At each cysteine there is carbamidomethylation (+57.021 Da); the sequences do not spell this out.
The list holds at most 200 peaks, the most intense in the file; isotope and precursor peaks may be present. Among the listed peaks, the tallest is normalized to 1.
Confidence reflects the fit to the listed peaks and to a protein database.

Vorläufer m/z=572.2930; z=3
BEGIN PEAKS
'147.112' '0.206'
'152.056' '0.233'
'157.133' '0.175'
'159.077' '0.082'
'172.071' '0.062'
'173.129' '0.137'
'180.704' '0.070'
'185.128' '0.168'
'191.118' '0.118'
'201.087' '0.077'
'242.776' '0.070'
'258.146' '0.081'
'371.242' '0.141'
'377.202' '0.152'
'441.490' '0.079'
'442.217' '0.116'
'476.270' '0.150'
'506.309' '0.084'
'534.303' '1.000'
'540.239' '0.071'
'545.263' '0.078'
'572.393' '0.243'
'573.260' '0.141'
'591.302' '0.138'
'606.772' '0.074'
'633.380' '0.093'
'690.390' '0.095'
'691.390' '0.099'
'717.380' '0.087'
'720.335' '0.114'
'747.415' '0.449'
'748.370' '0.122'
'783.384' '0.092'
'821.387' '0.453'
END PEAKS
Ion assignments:
147.112 y1
258.146 y2-18
371.242 b3
377.202 y3
476.270 y4
506.309 a4
534.303 b4
591.302 y5
633.380 b5
690.390 b6
720.335 y6
747.415 b7
821.387 y7
Proposed sequence: RTLYVGGFTEDVTEK [99%]
Modified residues: none
Molecular formula: C76H119N19O26
Explained intensity: 57%
Bond coverage: 11 of 14
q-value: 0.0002
Protein: Peptidyl-prolyl cis-trans isomerase E (cyn-13, Q9U2S6)
Residues: 11-25
Taxon: Caenorhabditis elegans
Order not shown by the fragments: R1-L3, T13-E14

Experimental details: Taxon: Caenorhabditis elegans. Proteins were digested with trypsin. MS instrument: Q Exactive. Peaks come from MaxQuant's processed lists, in which most multiply charged fragments are given as 1+.